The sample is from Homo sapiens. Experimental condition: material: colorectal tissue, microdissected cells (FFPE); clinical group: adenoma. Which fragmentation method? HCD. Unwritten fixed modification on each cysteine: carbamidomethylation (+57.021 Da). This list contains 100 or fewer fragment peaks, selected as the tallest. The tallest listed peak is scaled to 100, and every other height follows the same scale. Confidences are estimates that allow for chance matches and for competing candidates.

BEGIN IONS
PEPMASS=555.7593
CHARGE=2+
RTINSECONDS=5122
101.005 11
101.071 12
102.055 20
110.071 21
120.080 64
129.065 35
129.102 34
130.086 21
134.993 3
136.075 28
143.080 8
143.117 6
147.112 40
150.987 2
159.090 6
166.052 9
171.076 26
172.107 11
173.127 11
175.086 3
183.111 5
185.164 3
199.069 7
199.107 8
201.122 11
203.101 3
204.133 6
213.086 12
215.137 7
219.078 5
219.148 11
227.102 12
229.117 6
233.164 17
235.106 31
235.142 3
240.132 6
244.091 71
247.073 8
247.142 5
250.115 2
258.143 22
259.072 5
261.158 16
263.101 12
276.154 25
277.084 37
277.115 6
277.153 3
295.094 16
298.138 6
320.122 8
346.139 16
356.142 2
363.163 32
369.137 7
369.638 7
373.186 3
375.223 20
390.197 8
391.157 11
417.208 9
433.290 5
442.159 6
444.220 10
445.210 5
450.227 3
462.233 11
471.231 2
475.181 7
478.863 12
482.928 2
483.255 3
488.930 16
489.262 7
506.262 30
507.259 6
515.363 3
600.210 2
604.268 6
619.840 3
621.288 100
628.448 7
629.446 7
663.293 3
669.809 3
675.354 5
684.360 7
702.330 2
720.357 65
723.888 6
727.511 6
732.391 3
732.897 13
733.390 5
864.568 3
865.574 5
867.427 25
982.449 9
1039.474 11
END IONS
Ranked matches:
* AGDFVN[+0.9840]MVEK, probability 0.99
Explained intensity: 59%; Bond coverage: 9 of 9; Protein match: 60 kDa heat shock protein, mitochondrial (HSPD1, P10809); Location: 507-516; Organism: Homo sapiens; Precursor neutral mass: 1109.504 Da
Annotated peaks: y(5) 621.288, b(3) 244.091, y(6) 720.357, imm F 120.080, y(1) 147.112, b(2) 129.065, y(1)-H2O 129.102, a(4) 363.163, DF-CO internal 235.106, y(4) 506.262, y(7) 867.427, y(2) 276.154, y(2)-H2O 258.143, y(1)-NH3 130.086, y(3) 375.223, imm E 102.055, VN[+0.9840]M internal 346.139, DF internal 263.101, a(2) 101.071, FV-CO internal 219.148, VE-CO internal 201.122, b(4) 391.157, y(9) 1039.474, y(8) 982.449, GDF internal 320.122, N[+0.9840]M internal 247.073, N[+0.9840]MVE internal 475.181, VE internal 229.117, VN[+0.9840]MV internal 445.210, N[+0.9840]M-CO internal 219.078, FV internal 247.142